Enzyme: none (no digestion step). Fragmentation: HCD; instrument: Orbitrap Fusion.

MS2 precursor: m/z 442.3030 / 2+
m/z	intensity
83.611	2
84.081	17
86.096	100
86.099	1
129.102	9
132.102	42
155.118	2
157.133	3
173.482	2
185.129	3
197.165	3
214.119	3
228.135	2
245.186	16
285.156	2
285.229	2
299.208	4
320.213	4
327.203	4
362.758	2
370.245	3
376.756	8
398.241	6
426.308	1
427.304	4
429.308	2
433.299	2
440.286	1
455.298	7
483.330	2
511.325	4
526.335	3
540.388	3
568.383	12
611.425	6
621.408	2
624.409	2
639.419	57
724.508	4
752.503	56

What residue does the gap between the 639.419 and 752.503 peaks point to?
Observed difference: 113.084. Matching residue: leucine or isoleucine (L/I). Residue mass: 113.084.

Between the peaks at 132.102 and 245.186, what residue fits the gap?
Gap of 113.084 observed, consistent with residue mass 113.084 for leucine or isoleucine (L/I).

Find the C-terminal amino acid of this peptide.
Leucine or isoleucine [L/I].

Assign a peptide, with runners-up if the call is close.
KLGGVLALL (near certain, 99%)

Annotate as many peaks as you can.
86.096	immonium L/I
639.419	b7
752.503	b8
132.102	y1
84.081	immonium K-NH3
245.186	y2
568.383	b6
376.756	b8^2
455.298	b5
611.425	a7
299.208	b3
320.213	b7^2
327.203	int. LGGV
427.304	a5
724.508	a8
157.133	int. LA-CO
214.119	int. GGV
540.388	a6
185.129	int. LA
621.408	b7-H2O
433.299	precursor-H2O^2
429.308	y4
228.135	int. LGG

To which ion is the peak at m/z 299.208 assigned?
That's b3 at m/z 299.208, in other words the first 3 residues (KLG), charge 1+.

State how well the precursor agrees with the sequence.
Calculated m/z: 442.3024; error: +1.4 ppm.